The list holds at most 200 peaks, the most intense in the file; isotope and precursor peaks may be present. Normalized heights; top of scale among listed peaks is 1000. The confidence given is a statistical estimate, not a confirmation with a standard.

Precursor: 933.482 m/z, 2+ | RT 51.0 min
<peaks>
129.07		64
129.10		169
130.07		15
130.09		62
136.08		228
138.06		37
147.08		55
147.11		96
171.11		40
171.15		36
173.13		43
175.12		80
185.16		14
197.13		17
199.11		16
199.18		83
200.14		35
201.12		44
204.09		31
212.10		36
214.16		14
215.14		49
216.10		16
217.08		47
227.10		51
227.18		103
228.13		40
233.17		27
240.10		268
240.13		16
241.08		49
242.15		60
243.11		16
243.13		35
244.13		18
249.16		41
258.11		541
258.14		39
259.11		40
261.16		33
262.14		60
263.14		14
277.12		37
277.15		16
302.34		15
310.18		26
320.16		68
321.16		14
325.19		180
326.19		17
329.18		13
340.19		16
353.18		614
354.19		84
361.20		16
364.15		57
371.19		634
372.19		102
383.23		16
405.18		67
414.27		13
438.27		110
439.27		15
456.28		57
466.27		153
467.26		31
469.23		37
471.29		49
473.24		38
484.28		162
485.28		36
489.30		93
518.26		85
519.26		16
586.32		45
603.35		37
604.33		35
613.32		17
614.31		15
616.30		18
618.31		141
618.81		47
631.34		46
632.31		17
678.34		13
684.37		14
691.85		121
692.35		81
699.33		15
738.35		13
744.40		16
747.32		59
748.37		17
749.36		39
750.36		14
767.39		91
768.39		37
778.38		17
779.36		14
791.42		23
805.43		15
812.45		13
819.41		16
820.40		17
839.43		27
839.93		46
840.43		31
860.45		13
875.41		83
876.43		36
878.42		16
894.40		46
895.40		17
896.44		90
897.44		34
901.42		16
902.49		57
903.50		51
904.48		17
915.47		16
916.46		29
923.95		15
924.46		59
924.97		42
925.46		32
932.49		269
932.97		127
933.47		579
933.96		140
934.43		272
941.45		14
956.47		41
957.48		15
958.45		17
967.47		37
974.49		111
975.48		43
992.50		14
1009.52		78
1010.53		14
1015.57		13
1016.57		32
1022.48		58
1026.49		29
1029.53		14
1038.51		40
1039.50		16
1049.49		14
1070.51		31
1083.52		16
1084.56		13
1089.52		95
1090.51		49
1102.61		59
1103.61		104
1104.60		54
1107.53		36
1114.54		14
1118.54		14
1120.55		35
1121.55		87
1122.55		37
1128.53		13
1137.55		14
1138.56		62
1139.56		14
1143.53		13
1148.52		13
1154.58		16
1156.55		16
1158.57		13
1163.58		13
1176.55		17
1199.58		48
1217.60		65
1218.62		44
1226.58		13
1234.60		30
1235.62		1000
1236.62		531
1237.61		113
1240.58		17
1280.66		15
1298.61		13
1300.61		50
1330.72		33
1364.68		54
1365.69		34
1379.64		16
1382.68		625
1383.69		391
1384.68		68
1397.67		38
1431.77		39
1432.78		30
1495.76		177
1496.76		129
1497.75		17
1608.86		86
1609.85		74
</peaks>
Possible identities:
- EQIIFPEIEYDKVDK | 50%
- EQLIFPEIEYDKVDK | 50%
Neutral mass: 1864.949 Da
Fragment annotation, assuming the first:
| m/z | ion |
|---|---|
| 147.11 | y1 |
| 262.14 | y2 |
| 361.20 | y3 |
| 489.30 | y4 |
| 604.33 | y5 |
| 767.39 | y6 |
| 896.44 | y7 |
| 1009.52 | y8 |
| 1138.56 | y9 |
| 1235.62 | y10 |
| 618.31 | y10^2 |
| 1382.68 | y11 |
| 691.85 | y11^2 |
| 1495.76 | y12 |
| 1608.86 | y13 |
| 258.11 | b2 |
| 371.19 | b3 |
| 484.28 | b4 |
| 129.10 | y1-18 |
| 130.09 | y1-17 |
| 244.13 | y2-18 |
| 471.29 | y4-18 |
| 586.32 | y5-18 |
| 878.42 | y7-18 |
| 992.50 | y8-17 |
| 1120.55 | y9-18 |
| 1217.60 | y10-18 |
| 1364.68 | y11-18 |
| 860.45 | y14-17^2 |
| 240.10 | b2-18 |
| 241.08 | b2-17 |
| 353.18 | b3-18 |
| 466.27 | b4-18 |
| 839.43 | b7-18 |
| 456.28 | a4 |
| 199.11 | int. PE-28 |
| 199.18 | int. II-28 |
| 214.16 | int. QI-28 |
| 215.14 | int. EI-28 |
| 227.10 | int. PE |
| 227.18 | int. II |
| 233.17 | int. IF-28 |
| 242.15 | int. QI |
| 243.13 | int. EI |
| 261.16 | int. IF |
| 340.19 | int. PEI |
| 469.23 | int. PEIE |
| 747.32 | int. PEIEYD |
| 136.08 | immonium Y |
| 259.11 | b2 iso1 |
| 263.14 | y2 iso1 |
| 354.19 | b3-18 iso1 |
| 372.19 | b3 iso1 |
| 485.28 | b4 iso1 |
| 618.81 | y10^2 iso1 |
| 692.35 | y11^2 iso1 |
| 897.44 | y7 iso1 |
| 1010.53 | y8 iso1 |
| 1139.56 | y9 iso1 |
| 1218.62 | y10-18 iso1 |
| 1236.62 | y10 iso1 |
| 1365.69 | y11-18 iso1 |
| 1383.69 | y11 iso1 |
| 1384.68 | y11 iso2 |
| 1496.76 | y12 iso1 |
| 1497.75 | y12 iso2 |
| 1609.85 | y13 iso1 |

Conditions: Digestion enzyme: trypsin.